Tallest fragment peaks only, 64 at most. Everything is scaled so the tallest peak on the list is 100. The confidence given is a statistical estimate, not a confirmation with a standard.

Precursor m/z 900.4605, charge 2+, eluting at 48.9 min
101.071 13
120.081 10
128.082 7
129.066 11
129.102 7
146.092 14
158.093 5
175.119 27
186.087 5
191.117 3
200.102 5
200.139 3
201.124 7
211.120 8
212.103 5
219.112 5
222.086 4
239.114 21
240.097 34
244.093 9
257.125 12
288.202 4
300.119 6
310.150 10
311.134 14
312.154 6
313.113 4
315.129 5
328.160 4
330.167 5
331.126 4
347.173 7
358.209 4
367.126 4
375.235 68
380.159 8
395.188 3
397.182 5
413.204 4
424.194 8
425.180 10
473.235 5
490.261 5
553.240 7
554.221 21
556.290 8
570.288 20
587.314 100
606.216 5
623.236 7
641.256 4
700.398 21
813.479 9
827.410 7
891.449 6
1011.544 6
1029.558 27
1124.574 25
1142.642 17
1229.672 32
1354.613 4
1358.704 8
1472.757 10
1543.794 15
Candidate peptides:
1) QQANESLESLIPDSLR | 0.99
Error: +0.2 ppm; Intensity explained: 79%; Stretches of unproven order: E8-S9
Peak labels:
  101.071 a1
  158.093 y1-NH3
  175.119 y1
  186.087 int. AN
  200.102 int. QA
  201.124 int. SL
  239.114 b2-H2O
  240.097 b2-NH3
  244.093 int. NE
  257.125 b2
  288.202 y2
  300.119 int. PDS
  310.150 b3-H2O
  311.134 b3-NH3
  312.154 int. ESL-H2O
  313.113 int. NES-H2O
  315.129 int. ANE
  328.160 b3
  330.167 int. ESL
  331.126 int. NES
  358.209 y3-NH3
  375.235 y3
  413.204 int. IPDS
  424.194 b4-H2O
  425.180 b4-NH3
  473.235 y4-NH3
  490.261 y4
  553.240 b5-H2O
  554.221 b5-NH3
  570.288 y5-NH3
  587.314 y5
  641.256 b6-NH3
  700.398 y6
  813.479 y7
  891.449 parent-H2O(2+)
  1011.544 y9-H2O
  1029.558 y9
  1142.642 y10
  1229.672 y11
  1358.704 y12
  1472.757 y13
  1543.794 y14

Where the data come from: Sample details: run type: standard. Fragmentation mode: HCD. Source: synthetic peptides.